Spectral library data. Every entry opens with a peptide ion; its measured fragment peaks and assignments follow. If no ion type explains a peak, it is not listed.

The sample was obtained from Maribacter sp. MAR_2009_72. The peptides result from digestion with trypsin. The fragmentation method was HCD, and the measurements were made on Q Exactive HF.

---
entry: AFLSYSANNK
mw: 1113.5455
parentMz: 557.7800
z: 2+
moz: [84.081, 86.097, 120.081, 129.102, 130.086, 136.075, 147.113, 173.128, 191.118, 201.123, 219.112, 251.102, 261.156, 332.197, 358.171, 375.196, 446.236, 533.268, 696.327, 766.346, 783.360, 878.441, 879.429, 896.442]
height: [16, 63, 57, 39, 9, 11, 17, 10, 100, 14, 68, 4, 9, 6, 4, 11, 13, 25, 22, 4, 47, 5, 27, 21]
annotation: ["K-17 immonium", "L/I immonium", "F immonium", "y1-18", "y1-17", "Y immonium", "y1", "int. LS-28", "a2", "int. LS", "b2", "int. SY", "y2", "b3", "y3-17", "y3", "y4", "y5", "y6", "y7-17", "y7", "y8-18", "y8-17", "y8"]
How sure: firm

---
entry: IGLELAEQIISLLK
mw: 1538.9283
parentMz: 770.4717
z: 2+
moz: [129.102, 130.086, 143.118, 147.113, 171.113, 185.128, 199.180, 201.088, 201.123, 215.139, 227.176, 242.150, 243.134, 260.197, 284.197, 300.155, 314.170, 329.146, 353.182, 355.234, 356.218, 371.192, 373.281, 385.245, 395.226, 413.240, 442.228, 460.313, 484.277, 498.329, 526.324, 573.397, 686.481, 797.515, 814.539, 854.461, 943.583, 967.544, 1014.618, 1127.704, 1238.740, 1256.748, 1426.855]
height: [15, 8, 17, 22, 49, 5, 9, 6, 8, 17, 5, 5, 30, 18, 27, 41, 5, 7, 5, 5, 9, 9, 9, 18, 9, 46, 10, 49, 16, 10, 6, 27, 19, 8, 22, 10, 55, 7, 100, 57, 5, 30, 15]
annotation: ["y1-18", "y1-17", "a2", "y1", "b2", "int. LA", "int. II-28", "int. AE", "int. IS", "int. LE-28", "int. II", "int. QI", "int. LE", "y2", "b3", "int. GLE", "int. ELA", "int. AEQ", "int. EQI-18", "int. QII", "int. LEL", "int. EQI", "y3", "a4", "b4-18", "b4", "int. LAEQ", "y4", "int. EQII", "a5", "b5", "y5", "y6", "y7-17", "y7", "b8", "y8", "b9", "y9", "y10", "y11-18", "y11", "y13"]
How sure: firm

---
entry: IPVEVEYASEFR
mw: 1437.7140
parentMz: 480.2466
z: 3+
moz: [102.055, 120.081, 136.076, 158.092, 169.134, 175.119, 183.149, 189.087, 197.129, 201.124, 207.113, 211.144, 217.081, 229.118, 235.107, 269.634, 305.161, 310.211, 322.188, 326.171, 358.162, 425.238, 439.255, 451.231, 520.245, 521.230, 538.258, 554.282, 591.287, 609.299, 667.367, 717.344, 754.352, 772.357, 830.429]
height: [15, 18, 100, 6, 12, 18, 5, 4, 13, 12, 4, 5, 4, 7, 3, 3, 7, 3, 43, 23, 3, 16, 13, 14, 3, 3, 64, 15, 8, 33, 32, 5, 3, 14, 6]
annotation: ["E immonium", "F immonium", "Y immonium", "y1-17", "int. PV-28", "y1", "a2", "int. SE-28", "int. PV", "int. VE-28", "int. YA-28", "b2", "int. SE", "int. VE", "int. YA", "y4(2+)", "y2-17", "b3", "y2", "int. PVE", "int. EVE", "int. PVEV", "b4", "y3", "y4-18", "y4-17", "y4", "int. PVEVE", "y5-18", "y5", "b6", "int. PVEVEY", "y6-18", "y6", "b7"]
How sure: firm

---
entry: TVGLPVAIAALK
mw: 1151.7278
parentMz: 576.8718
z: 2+
moz: [84.081, 86.097, 129.102, 130.087, 147.113, 157.097, 169.133, 173.129, 183.150, 197.128, 201.123, 211.144, 240.134, 258.145, 260.198, 268.166, 327.203, 331.235, 343.234, 371.232, 381.249, 391.760, 402.272, 452.289, 515.356, 523.325, 586.392, 685.461, 782.513, 952.623]
height: [12, 70, 20, 8, 14, 3, 6, 100, 5, 5, 50, 4, 3, 75, 4, 8, 5, 4, 17, 5, 7, 11, 10, 8, 5, 16, 9, 4, 71, 27]
annotation: ["K-17 immonium", "L/I immonium", "y1-18", "y1-17", "y1", "int. VG", "int. PV-28", "a2", "int. LP-28", "int. PV", "b2", "int. LP", "b3-18", "b3", "y2", "int. GLP", "int. AIAA", "y3", "y7(2+)", "b4", "int. LPVA", "y8(2+)", "y4", "int. PVAIA", "y5", "int. PVAIAA", "y6", "y7", "y8", "y10"]
How sure: firm

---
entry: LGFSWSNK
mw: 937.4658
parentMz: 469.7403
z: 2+
moz: [84.081, 86.097, 120.081, 129.102, 130.086, 143.118, 147.112, 159.092, 171.113, 207.112, 235.107, 261.156, 274.118, 348.188, 534.265, 621.298, 768.365, 825.385]
height: [11, 100, 43, 17, 4, 5, 9, 3, 11, 3, 3, 4, 4, 8, 5, 10, 3, 5]
annotation: ["K-17 immonium", "L/I immonium", "F immonium", "y1-18", "y1-17", "a2", "y1", "W immonium", "b2", "int. FS-28", "int. FS", "y2", "int. SW", "y3", "y4", "y5", "y6", "y7"]
How sure: firm